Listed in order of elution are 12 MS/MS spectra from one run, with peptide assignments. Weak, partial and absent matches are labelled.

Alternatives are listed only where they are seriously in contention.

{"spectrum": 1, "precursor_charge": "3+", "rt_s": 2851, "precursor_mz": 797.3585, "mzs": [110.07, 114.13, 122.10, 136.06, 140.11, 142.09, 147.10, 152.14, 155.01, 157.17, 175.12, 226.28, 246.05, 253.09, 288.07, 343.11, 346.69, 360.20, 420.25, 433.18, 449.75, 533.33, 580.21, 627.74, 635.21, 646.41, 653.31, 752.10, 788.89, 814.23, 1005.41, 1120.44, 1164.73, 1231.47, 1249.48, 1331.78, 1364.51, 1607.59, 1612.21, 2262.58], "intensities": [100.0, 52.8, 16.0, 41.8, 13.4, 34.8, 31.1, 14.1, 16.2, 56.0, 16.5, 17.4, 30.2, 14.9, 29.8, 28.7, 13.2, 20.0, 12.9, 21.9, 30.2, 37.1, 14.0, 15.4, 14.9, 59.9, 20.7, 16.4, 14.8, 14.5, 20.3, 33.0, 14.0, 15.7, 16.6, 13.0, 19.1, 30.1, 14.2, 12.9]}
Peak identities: 110.07: Imm-H | 175.12: y1 | 253.09: HD internal | 360.20: y3 | 449.75: b5^2 | 533.33: b2 | 646.41: b3 | 1005.41: y8 | 1120.44: y9 | 1231.47: y10-H2O | 1249.48: y10 | 1364.51: y11 | 1607.59: y13
Possible sequences: {"[+304.2071]-DLIHDQDEDEEEEEGQR": 0.99}
Monoisotopic mass: 2389.0478 Da | Precursor error: +2.4 ppm | Protein match: NSFL1 cofactor p47 (NSFL1C, Q9UNZ2)

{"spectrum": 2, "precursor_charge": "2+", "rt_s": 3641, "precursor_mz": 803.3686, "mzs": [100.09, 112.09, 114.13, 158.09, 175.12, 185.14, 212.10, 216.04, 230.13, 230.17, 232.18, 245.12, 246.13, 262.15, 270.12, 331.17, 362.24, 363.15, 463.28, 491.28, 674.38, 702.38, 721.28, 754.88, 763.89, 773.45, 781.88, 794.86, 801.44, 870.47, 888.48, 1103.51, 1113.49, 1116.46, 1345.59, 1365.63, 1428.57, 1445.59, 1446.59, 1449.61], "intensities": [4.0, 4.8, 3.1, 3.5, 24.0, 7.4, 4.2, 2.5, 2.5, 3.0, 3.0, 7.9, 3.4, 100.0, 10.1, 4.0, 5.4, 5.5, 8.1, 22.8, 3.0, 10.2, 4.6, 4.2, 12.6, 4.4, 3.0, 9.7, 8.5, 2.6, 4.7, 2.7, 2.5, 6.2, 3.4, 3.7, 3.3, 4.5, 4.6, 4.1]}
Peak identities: no assignments
Possible sequences: no confident match

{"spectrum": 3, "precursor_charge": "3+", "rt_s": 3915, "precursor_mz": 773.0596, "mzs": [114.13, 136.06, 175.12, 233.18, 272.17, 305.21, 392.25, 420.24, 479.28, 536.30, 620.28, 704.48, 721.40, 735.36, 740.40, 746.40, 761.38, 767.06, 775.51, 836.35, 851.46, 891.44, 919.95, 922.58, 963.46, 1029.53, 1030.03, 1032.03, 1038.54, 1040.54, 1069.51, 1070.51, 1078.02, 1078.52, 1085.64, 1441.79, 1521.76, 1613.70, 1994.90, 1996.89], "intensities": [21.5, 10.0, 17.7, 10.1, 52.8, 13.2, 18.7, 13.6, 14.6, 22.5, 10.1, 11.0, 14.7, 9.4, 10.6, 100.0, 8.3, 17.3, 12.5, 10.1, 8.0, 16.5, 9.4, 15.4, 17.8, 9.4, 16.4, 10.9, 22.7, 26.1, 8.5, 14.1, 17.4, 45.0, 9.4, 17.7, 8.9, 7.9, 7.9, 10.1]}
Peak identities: 175.12: y1 | 272.17: y2 | 305.21: tag ion | 392.25: b1 | 479.28: b2 | 536.30: b3 | 704.48: y3 | 721.40: y11^2 | 740.40: parent-H3PO4^3 | 767.06: parent-H2O^3 | 775.51: y4 | 891.44: y13^2 | 919.95: y14^2 | 922.58: y5 | 963.46: y15^2 | 1085.64: y6 | 1441.79: y11 | 1613.70: b13
Possible sequences: {"[+304.2071]-SSGPY[+79.9663]GGGGQYFAK[+304.2071]PR": 0.95}
Monoisotopic mass: 2316.1549 Da | Precursor error: +0.9 ppm | Protein match: Heterogeneous nuclear ribonucleoprotein A1 (HNRNPA1, P09651)

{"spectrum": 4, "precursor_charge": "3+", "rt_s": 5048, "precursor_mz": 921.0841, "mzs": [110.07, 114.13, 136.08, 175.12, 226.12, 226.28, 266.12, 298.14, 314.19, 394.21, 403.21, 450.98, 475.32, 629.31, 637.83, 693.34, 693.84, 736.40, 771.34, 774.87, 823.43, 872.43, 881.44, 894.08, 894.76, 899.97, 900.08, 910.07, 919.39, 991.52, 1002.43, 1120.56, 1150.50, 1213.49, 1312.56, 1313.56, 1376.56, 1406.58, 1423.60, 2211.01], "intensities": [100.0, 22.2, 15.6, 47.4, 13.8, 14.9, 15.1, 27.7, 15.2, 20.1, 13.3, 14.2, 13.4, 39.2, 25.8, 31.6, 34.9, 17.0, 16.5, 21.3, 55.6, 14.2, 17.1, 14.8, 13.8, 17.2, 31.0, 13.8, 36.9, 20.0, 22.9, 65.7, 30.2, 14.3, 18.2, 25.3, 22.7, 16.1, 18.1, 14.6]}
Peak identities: 110.07: Imm-H | 136.08: Imm-Y | 175.12: y1 | 266.12: HQ internal | 298.14: PAE internal | 475.32: b2 | 629.31: b9^2 | 693.34: b10^2 | 693.84: b10^2 M+1 | 736.40: b4 | 774.87: b11^2 | 823.43: b5 | 919.39: y7 | 991.52: b7 | 1002.43: y8-CH4SO | 1120.56: b8 | 1213.49: y9 | 1312.56: y10-CH4SO | 1313.56: y10-CH4SO M+1 | 1376.56: y10
Possible sequences: {"[+304.2071]-GLC[+57.0215]TSPAEHQYFM[+15.9949]TEY[+79.9663]VATR": 0.99}
Monoisotopic mass: 2760.2249 Da | Precursor error: +2.0 ppm | Protein match: Mitogen-activated protein kinase 7 (MAPK7, Q13164)

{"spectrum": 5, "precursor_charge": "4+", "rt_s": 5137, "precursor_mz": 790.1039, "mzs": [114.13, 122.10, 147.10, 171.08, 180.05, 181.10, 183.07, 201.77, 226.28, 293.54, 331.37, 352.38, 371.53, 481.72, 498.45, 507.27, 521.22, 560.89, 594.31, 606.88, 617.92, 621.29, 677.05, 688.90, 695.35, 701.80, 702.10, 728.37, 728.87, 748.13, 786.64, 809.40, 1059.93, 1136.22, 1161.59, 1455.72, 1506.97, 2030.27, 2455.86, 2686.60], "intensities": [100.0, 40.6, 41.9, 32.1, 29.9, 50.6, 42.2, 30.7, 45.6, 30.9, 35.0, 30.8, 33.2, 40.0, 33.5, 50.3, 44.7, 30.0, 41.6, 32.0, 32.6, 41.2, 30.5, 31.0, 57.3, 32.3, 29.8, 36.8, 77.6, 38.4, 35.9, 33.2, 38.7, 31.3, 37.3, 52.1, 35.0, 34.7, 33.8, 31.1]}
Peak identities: no assignments
Possible sequences: none found

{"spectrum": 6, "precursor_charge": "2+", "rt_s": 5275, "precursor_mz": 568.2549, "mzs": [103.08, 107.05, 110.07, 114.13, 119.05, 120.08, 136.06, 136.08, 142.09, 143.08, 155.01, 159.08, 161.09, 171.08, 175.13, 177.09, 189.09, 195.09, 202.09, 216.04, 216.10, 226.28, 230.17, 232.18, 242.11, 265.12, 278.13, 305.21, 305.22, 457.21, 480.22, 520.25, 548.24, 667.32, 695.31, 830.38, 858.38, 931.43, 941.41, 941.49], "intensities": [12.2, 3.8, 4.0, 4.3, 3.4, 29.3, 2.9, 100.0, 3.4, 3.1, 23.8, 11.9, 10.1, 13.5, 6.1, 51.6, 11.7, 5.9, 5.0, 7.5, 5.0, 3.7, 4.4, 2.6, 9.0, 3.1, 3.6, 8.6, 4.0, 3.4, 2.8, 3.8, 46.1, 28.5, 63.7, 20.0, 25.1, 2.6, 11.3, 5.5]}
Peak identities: no assignments
Possible sequences: no reliable match

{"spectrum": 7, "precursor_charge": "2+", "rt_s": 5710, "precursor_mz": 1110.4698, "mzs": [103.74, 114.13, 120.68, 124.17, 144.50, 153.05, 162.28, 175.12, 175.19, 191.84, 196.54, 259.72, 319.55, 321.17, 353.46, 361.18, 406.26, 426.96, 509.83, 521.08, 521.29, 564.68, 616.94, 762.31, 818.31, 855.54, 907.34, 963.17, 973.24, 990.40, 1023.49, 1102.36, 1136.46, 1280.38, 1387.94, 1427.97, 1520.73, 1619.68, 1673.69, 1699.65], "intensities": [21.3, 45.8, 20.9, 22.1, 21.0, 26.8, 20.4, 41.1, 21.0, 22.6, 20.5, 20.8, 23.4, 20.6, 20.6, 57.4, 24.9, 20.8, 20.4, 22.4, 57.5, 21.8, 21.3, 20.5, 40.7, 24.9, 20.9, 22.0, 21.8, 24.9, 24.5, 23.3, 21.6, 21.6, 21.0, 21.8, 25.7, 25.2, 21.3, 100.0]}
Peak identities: 175.12: y1 | 361.18: y3 | 406.26: b1 | 521.29: b2 | 818.31: y6 | 1023.49: b6 | 1699.65: y13
Possible sequences: {"[+304.2071]-TDPEEFTYDY[+79.9663]VDADR": 0.90}
Monoisotopic mass: 2218.9268 Da | Precursor error: -0.8 ppm | Protein match: Actin filament-associated protein 1-like 2 (AFAP1L2, Q8N4X5)

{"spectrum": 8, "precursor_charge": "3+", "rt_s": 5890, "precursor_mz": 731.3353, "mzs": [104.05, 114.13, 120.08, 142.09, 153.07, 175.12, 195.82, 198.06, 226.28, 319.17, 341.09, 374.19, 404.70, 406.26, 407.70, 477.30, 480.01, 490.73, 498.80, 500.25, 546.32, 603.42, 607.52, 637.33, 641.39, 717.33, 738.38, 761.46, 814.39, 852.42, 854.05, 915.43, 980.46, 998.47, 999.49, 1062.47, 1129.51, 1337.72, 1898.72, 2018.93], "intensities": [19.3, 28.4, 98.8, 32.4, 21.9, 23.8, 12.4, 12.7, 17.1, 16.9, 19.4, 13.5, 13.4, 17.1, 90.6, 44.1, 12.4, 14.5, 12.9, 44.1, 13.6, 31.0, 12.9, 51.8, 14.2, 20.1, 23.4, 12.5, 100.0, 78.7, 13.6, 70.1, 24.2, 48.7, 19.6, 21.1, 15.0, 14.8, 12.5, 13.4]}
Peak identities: 104.05: Imm-M | 120.08: Imm-F | 175.12: y1 | 341.09: PY[+79.9663] internal | 406.26: b1 | 407.70: y6^2 | 477.30: b2 | 637.33: b3 | 717.33: y5 | 738.38: b4 | 814.39: y6 | 852.42: b5 | 915.43: y7 | 998.47: y8-CH4SO | 999.49: b6 | 1062.47: y8 | 1129.51: y9-CH4SO
Possible sequences: {"[+304.2071]-TAC[+57.0215]TNFMM[+15.9949]TPY[+79.9663]VVTR": 0.95}
Monoisotopic mass: 2190.9838 Da | Precursor error: +0.1 ppm | Protein match: Mitogen-activated protein kinase 9 (MAPK9, P45984)

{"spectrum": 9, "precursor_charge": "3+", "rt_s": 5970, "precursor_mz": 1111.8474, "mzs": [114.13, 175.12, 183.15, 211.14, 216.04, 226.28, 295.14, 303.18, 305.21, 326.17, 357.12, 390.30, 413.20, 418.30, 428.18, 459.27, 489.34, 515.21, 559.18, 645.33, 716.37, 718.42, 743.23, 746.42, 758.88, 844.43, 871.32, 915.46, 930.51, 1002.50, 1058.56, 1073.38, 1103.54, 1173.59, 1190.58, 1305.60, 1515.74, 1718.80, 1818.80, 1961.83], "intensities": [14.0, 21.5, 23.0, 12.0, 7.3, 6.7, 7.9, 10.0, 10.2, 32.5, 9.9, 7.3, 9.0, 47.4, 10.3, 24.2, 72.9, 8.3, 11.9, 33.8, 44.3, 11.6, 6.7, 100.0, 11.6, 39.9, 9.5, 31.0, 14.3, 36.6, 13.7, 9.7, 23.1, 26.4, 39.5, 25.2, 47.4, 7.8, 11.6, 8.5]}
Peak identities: 175.12: y1 | 183.15: PL-CO internal | 211.14: PL internal | 216.04: Imm-Y(ph) | 303.18: y2 | 305.21: tag ion | 326.17: DPL internal | 357.12: LY[+79.9663] internal | 390.30: a1 | 413.20: SDPL internal | 418.30: b1 | 428.18: PSQD internal | 459.27: y4 | 489.34: b2 | 515.21: PSQDS internal | 559.18: DSLY[+79.9663] internal | 645.33: y6 | 716.37: y7 | 718.42: a4 | 746.42: b4 | 844.43: y8 | 915.46: y9 | 930.51: b6 | 1002.50: y10 | 1058.56: b7 | 1103.54: y11 | 1173.59: b8 | 1190.58: y12 | 1305.60: y13 | 1515.74: y15 | 1818.80: b13
Possible sequences: {"[+304.2071]-IAPC[+57.0215]PSQDSLY[+79.9663]SDPLDSTSAQAGEGVQR": 0.65, "[+304.2071]-IAPC[+57.0215]PSQDS[+79.9663]LYSDPLDSTSAQAGEGVQR": 0.25, "[+304.2071]-IAPC[+57.0215]PSQDSLYS[+79.9663]DPLDSTSAQAGEGVQR": 0.05}
Positional isomers that this scan does not fully resolve.
Protein match: Docking protein 1 (DOK1, Q99704)

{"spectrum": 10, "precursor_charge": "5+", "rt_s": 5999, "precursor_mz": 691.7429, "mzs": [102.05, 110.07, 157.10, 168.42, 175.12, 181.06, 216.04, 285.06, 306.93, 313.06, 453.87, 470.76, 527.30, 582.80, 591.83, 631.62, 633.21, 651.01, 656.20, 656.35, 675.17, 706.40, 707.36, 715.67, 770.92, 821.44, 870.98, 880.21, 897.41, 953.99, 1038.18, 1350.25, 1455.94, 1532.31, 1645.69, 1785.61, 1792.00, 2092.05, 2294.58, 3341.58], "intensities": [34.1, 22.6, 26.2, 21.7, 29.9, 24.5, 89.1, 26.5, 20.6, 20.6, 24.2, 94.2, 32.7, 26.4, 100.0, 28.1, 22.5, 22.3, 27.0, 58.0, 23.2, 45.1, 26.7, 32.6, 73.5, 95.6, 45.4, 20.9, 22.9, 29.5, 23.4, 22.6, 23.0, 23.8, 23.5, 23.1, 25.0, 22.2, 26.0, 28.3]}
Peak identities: 102.05: Imm-E | 110.07: Imm-H | 175.12: y1 | 216.04: Imm-Y(ph) | 470.76: b7^2 | 527.30: b8^2 | 591.83: b9^2 | 656.35: b10^2 | 706.40: y9^2 | 770.92: y10^2 | 821.44: y11^2 | 870.98: y12^2
Possible sequences: {"[+304.2071]-VHSPSGALEEC[+57.0215]Y[+79.9663]VTEIDQDK[+304.2071]YAVR": 0.90}
Monoisotopic mass: 3453.6773 Da | Precursor error: +0.2 ppm | Protein match: Filamin-A (FLNA, P21333)

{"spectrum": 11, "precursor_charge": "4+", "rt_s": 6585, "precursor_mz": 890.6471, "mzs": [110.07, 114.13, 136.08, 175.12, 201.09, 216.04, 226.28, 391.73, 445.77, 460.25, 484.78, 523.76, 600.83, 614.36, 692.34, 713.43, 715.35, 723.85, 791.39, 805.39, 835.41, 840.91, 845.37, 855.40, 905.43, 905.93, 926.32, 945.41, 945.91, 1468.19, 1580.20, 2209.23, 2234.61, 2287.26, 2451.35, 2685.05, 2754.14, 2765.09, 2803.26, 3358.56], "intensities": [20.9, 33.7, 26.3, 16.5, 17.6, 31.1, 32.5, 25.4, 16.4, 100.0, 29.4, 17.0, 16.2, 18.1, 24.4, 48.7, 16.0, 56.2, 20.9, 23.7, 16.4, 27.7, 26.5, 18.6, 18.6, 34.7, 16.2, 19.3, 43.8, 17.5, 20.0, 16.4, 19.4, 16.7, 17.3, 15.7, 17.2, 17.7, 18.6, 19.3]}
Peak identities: 110.07: Imm-H | 136.08: Imm-Y | 175.12: y1 | 201.09: AE internal | 216.04: Imm-Y(ph) | 391.73: b5-H2O^2 | 460.25: y4 | 484.78: b7-H2O^2 | 614.36: b3 | 692.34: y6 | 713.43: b4 | 723.85: b11^2 | 805.39: b12^2 | 840.91: b13^2 | 905.43: b14^2 | 905.93: b14^2 M+1
Possible sequences: {"[+304.2071]-THAVSVSETDDYAEIIDEEDTY[+79.9663]TMPSTR": 0.35, "[+304.2071]-THAVSVSETDDYAEIIDEEDT[+79.9663]YTMPSTR": 0.35, "[+304.2071]-THAVSVSETDDY[+79.9663]AEIIDEEDTYTMPSTR": 0.20}
Positional isomers that this scan does not fully resolve.
Protein match: Focal adhesion kinase 1 (PTK2, Q05397)

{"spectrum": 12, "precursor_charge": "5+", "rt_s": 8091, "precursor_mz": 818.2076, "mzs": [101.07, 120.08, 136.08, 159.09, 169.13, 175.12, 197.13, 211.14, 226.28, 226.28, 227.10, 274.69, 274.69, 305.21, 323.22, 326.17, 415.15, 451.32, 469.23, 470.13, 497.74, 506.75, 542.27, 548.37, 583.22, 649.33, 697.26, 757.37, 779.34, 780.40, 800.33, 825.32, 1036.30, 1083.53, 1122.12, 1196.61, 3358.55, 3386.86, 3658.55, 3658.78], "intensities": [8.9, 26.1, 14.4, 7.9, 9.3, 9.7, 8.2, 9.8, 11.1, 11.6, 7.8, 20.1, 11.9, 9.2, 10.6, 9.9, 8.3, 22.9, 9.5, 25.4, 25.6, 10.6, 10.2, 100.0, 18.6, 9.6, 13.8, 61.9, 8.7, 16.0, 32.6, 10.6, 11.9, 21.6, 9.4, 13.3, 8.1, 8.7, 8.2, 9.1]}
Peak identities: 101.07: Imm-Q | 120.08: Imm-F | 136.08: Imm-Y | 169.13: PV-CO internal | 197.13: PV internal | 211.14: LP internal | 227.10: PE internal | 274.69: y2^2 | 305.21: tag ion | 326.17: VPE internal | 451.32: y1 | 470.13: PEY[+79.9663] internal | 548.37: y2 | 583.22: PEY[+79.9663]I internal | 697.26: PEY[+79.9663]IN internal | 757.37: b4 | 779.34: PVPEY[+79.9663]I internal | 825.32: PEY[+79.9663]INQ internal | 1083.53: b8 | 1196.61: b9
Possible sequences: {"[+304.2071]-YSSDPTGALTEDSIDDTFLPVPEY[+79.9663]INQSVPK[+304.2071]": 0.55}

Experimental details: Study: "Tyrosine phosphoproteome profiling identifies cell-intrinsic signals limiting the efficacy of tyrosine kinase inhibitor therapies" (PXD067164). Sample: Homo sapiens. Conditions of this sample: material: cultured cancer cells; medium: RPMI-1640 with 10% FBS; extract: phosphotyrosine peptide immunoprecipitation then Fe-NTA enrichment. The enzyme used for digestion was trypsin. The spectra come from Orbitrap Exploris 480, and fragmentation was by HCD.